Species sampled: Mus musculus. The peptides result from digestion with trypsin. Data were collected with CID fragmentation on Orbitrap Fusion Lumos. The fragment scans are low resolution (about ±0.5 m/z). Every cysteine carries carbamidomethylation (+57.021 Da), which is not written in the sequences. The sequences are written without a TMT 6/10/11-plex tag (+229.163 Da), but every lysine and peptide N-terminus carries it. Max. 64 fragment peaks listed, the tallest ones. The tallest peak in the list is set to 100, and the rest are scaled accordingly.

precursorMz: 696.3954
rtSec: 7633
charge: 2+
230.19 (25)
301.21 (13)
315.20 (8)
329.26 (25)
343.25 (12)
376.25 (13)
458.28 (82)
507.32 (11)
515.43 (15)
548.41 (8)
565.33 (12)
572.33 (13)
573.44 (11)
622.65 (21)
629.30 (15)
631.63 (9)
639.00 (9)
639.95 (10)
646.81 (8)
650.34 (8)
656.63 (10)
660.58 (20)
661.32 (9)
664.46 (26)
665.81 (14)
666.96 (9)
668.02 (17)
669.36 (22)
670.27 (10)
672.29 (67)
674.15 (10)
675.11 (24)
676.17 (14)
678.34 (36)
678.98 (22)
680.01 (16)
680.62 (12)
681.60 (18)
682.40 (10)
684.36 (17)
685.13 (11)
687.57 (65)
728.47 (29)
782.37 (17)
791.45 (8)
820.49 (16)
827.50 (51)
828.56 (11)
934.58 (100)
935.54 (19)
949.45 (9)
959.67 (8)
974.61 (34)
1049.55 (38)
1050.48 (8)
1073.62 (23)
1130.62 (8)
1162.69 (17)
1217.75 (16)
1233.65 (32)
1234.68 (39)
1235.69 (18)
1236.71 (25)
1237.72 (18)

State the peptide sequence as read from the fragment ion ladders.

The precursor at m/z 696.3954, charge 2+, has a neutral mass of 1390.776 Da.

Reading the y ions from the C-terminus, with water plus a proton (19.018) as the start:
y? 565.33: +546.31 = an unresolved gap
y? 664.46: +99.13 = V
y? 820.49: +156.03 = a gap that may be R, or G + V (this step gives no order)
y? 934.58: +114.09 = N
y? 1049.55: +114.97 = D
MH+ exceeds the last y ion by 342.23, corresponding to L/I with the terminal +229.16

b ladder, starting at 1.007 for a proton, read from the N-terminus:
b1 343.25: +342.24 = L/I with the terminal +229.16
b2 458.28: +115.03 = D
b3 572.33: +114.05 = N
b4 629.30: +56.97 = G
b5 728.47: +99.17 = V
b6 827.50: +99.03 = V
b7 974.61: +147.11 = F
b8 1073.62: +99.01 = V
b9 1130.62: +57.00 = G
b10 1217.75: +87.13 = S
From the last b ion to the whole peptide (MH+, less water): 156.02 = R

The assignment is LDNGVVFVGSR, and calculation gives its mass as 1390.777 Da. Note that the steps do not separate L from I.

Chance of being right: 99%
Peak labels: y5 = 565.33, y6 = 664.46, y8 = 820.49, y9 = 934.58, y10 = 1049.55, b1 = 343.25, b2 = 458.28, b3 = 572.33, b4 = 629.30, b5 = 728.47, b6 = 827.50, b7 = 974.61, b8 = 1073.62, b9 = 1130.62, b10 = 1217.75, y3-H2O = 301.21, a1 = 315.20, prec-H2O²⁺ = 687.57, b6 M+1 = 828.56, y9 M+1 = 935.54, y10 M+1 = 1050.48